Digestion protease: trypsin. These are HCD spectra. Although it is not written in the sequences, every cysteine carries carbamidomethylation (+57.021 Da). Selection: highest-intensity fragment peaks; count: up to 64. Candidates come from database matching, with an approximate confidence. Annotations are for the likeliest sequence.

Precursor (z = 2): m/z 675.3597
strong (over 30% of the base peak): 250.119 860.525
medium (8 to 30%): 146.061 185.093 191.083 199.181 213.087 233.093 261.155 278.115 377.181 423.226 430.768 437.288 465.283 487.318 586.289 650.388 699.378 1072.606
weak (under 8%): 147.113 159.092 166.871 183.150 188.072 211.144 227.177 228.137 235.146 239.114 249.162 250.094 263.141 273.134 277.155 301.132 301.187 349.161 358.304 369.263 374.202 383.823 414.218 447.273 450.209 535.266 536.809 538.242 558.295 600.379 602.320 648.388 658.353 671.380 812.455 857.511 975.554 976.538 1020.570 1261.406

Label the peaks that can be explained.
250.119 is a2 | 860.525 is y7 | 1072.606 is y9 | 213.087 is internal-PD | 586.289 is internal-PDPLY | 278.115 is b2 | 650.388 is y5 | 185.093 is internal-PD-CO | 430.768 is y7^2 | 261.155 is y2 | 423.226 is internal-PDPL | 487.318 is y4 | 199.181 is internal-IL-CO | 536.809 is y9^2 | 147.113 is y1 | 975.554 is y8 | 211.144 is internal-PL | 600.379 is internal-PLYIL | 183.150 is internal-PL-CO | 277.155 is internal-LY | 249.162 is internal-LY-CO | 227.177 is internal-IL | 228.137 is internal-LN

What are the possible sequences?
#1 NYPDPLYILNK	99%

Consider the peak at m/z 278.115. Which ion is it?
The ion b2 gives the peak at m/z 278.115; it corresponds to the first 2 residues (NY), charge 1+.

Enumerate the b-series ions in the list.
b2.